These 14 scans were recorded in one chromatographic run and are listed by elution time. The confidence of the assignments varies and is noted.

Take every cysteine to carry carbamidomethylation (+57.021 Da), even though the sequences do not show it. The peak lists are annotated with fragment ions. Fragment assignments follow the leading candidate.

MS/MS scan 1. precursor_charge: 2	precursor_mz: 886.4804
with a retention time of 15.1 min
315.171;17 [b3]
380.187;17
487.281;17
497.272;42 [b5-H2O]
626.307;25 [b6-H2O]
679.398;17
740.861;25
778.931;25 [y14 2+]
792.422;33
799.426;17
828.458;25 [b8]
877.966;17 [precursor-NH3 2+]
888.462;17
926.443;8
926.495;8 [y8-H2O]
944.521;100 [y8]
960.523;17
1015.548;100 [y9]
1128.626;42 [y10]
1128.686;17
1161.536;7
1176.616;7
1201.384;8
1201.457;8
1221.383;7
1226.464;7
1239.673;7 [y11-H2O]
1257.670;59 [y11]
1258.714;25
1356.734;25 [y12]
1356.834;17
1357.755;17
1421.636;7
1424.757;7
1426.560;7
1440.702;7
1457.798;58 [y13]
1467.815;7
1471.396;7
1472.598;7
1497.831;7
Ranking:
- SQVTVEIAPTSDRLQK	90%
Neutral mass: 1770.946 Da

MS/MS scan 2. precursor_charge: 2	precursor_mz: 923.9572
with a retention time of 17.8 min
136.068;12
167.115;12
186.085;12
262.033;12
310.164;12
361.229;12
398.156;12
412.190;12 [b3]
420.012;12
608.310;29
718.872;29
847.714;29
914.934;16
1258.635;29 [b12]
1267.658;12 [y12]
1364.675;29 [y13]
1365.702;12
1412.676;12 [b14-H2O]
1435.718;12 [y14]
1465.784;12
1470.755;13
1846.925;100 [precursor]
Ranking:
- FYTAPQAAGTIHGDLER	90%
Neutral mass: 1845.900 Da

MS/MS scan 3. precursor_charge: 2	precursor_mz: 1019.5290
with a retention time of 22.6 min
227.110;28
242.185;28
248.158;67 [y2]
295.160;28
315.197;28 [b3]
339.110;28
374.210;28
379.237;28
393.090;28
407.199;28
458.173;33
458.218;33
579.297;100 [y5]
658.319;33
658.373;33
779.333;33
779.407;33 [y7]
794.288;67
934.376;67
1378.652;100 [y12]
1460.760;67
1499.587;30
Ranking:
- SKVVVFNCPIDISTTETK	90%
Neutral mass: 2037.043 Da

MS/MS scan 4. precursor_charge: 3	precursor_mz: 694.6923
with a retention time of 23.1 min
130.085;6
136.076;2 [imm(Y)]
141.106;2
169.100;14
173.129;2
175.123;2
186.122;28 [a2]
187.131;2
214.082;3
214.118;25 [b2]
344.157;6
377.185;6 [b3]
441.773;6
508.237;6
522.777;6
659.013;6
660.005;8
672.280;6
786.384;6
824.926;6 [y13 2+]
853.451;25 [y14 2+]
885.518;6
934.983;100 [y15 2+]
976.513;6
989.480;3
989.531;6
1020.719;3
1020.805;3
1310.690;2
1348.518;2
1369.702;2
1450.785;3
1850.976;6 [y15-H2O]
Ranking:
- NVYGTEVFELNEKLRDR	60%
- anything else	40%
Neutral mass: 2081.055 Da

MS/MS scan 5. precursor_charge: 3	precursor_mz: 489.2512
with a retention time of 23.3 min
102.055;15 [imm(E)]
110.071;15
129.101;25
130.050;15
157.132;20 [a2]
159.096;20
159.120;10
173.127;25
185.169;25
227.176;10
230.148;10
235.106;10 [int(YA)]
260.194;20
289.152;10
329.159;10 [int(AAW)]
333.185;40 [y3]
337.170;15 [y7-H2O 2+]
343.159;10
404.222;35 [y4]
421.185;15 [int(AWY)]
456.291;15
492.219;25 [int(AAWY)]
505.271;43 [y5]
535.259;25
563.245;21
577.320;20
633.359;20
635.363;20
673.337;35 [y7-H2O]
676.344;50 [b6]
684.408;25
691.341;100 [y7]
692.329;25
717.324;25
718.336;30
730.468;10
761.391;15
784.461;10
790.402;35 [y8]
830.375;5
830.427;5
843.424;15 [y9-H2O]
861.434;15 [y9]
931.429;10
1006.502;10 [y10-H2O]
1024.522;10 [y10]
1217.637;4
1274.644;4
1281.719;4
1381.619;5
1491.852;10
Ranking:
- IAAWYAVGETAASR	99%
Neutral mass: 1464.732 Da

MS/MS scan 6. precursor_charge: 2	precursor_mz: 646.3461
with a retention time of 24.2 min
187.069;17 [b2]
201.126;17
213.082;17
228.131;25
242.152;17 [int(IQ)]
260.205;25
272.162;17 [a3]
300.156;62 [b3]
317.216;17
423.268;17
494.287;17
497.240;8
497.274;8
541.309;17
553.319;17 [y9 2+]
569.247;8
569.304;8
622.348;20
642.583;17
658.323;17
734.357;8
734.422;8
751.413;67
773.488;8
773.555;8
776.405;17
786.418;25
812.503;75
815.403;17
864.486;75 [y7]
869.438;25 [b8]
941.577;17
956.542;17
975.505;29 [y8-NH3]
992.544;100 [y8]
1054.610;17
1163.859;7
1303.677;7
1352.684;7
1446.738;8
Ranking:
- DAIQLEQAYLK	99%
Neutral mass: 1290.678 Da

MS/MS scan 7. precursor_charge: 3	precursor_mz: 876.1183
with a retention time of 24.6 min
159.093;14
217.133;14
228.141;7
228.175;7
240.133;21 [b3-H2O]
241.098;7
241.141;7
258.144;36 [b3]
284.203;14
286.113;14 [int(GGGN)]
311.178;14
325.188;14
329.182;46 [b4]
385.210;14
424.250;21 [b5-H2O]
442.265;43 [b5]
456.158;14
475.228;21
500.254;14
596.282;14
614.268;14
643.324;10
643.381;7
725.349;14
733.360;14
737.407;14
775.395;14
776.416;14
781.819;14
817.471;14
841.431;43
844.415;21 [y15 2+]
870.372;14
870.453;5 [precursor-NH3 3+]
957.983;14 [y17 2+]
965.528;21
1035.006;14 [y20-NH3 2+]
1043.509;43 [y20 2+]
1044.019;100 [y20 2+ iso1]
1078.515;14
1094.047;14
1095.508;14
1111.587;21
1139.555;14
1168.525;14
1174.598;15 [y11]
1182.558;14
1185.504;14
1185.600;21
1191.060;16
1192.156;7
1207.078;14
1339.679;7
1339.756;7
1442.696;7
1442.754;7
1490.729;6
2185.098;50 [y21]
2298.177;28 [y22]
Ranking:
- GTVALVGGGNIYNVHLEDGEQAVVSK	90%
Neutral mass: 2625.333 Da

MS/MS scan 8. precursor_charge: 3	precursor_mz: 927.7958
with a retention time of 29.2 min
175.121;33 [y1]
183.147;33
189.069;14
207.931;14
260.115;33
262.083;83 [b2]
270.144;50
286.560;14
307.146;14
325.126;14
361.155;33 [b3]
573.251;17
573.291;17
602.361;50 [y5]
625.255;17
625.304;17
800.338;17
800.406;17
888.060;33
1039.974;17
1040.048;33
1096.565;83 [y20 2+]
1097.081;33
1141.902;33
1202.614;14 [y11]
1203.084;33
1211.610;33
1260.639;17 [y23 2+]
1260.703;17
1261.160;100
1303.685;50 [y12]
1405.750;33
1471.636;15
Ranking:
- TCVTQNLNLDAFTTSGIEVDEAVKR	90%
Neutral mass: 2780.366 Da

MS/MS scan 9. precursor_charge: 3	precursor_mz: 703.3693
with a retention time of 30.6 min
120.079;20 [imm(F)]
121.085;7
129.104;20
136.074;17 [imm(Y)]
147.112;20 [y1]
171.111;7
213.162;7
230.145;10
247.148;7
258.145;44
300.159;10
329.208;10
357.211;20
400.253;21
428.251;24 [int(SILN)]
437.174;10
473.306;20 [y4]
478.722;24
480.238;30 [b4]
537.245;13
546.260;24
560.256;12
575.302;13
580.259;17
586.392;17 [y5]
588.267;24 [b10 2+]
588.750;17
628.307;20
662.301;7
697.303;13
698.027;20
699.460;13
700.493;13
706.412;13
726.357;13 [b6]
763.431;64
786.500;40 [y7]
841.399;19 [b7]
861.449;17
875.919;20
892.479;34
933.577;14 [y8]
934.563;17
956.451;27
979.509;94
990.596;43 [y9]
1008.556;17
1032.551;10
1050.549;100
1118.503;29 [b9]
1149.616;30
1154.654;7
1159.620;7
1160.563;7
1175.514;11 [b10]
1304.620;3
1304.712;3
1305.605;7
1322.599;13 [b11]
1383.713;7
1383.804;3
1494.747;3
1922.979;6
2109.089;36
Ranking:
- ADRHFVDNYGFSILNIVK	99%
Neutral mass: 2107.086 Da

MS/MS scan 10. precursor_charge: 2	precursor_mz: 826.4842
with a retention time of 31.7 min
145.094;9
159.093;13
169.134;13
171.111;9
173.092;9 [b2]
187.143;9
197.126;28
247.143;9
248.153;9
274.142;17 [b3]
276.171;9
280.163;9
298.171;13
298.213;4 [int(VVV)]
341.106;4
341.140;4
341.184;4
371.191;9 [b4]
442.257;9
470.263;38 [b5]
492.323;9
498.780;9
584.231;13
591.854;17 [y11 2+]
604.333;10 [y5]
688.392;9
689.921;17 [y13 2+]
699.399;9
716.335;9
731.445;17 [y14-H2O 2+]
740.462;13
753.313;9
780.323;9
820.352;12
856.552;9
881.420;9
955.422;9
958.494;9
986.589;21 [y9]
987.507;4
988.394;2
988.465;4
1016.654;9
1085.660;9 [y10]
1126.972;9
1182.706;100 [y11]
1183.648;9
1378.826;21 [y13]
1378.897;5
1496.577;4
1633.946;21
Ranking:
- TATPVPVVVIALQDTK	90%
Neutral mass: 1650.954 Da

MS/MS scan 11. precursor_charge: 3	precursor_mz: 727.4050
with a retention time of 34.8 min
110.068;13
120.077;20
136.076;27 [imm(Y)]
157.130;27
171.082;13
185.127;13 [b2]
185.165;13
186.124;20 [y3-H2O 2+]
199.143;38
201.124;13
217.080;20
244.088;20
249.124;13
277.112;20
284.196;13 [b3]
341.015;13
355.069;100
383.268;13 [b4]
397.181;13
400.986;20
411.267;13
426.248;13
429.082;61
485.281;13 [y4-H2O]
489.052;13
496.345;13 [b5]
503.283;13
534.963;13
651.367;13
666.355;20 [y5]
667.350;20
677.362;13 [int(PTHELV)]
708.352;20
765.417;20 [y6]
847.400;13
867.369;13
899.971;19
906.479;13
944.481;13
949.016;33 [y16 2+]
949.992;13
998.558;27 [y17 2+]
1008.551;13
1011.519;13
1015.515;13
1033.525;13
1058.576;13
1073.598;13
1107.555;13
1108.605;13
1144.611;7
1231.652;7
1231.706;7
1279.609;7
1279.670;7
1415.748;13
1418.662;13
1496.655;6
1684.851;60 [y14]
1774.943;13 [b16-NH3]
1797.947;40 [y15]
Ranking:
- ALVVLPTHELVDQVYNTLR	90%
Neutral mass: 2179.193 Da

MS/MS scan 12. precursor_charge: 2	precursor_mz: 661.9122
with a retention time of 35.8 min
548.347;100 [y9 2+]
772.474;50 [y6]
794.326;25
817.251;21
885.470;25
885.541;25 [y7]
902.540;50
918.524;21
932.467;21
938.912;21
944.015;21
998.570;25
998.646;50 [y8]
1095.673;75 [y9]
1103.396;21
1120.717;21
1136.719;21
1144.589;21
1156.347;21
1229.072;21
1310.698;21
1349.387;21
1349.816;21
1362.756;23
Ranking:
- NLPILVYLLHK	90%
Neutral mass: 1321.810 Da

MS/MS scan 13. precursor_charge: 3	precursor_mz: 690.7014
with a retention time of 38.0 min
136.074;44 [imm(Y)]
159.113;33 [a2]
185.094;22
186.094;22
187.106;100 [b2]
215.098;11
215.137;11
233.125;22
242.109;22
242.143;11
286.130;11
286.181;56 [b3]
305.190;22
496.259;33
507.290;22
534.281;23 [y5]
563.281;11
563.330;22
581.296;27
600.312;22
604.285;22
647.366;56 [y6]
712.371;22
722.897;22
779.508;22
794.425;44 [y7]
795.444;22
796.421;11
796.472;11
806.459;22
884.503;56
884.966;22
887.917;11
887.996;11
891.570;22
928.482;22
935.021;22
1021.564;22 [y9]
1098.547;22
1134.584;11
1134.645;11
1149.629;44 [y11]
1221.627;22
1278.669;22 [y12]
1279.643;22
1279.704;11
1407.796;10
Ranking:
- SVVPYFVEGANLFITQSAK	90%
Neutral mass: 2069.082 Da

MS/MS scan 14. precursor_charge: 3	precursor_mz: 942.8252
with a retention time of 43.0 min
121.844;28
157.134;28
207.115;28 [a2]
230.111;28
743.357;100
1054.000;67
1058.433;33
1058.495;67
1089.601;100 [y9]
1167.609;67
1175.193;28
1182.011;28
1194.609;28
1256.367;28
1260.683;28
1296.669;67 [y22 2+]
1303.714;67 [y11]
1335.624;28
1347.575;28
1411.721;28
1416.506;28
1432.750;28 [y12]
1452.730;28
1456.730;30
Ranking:
- AYGWTISLPEYIETIPTLWDTTKK	60%
- anything else	40%
Neutral mass: 2825.454 Da

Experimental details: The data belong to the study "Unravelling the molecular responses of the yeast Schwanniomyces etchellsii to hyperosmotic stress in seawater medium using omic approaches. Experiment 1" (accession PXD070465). Sample conditions: organism: Schwanniomyces etchellsii; strain: CECT 11406; material: yeast cells. Peptides were generated by digestion with trypsin. Spectra from TripleTOF 6600+.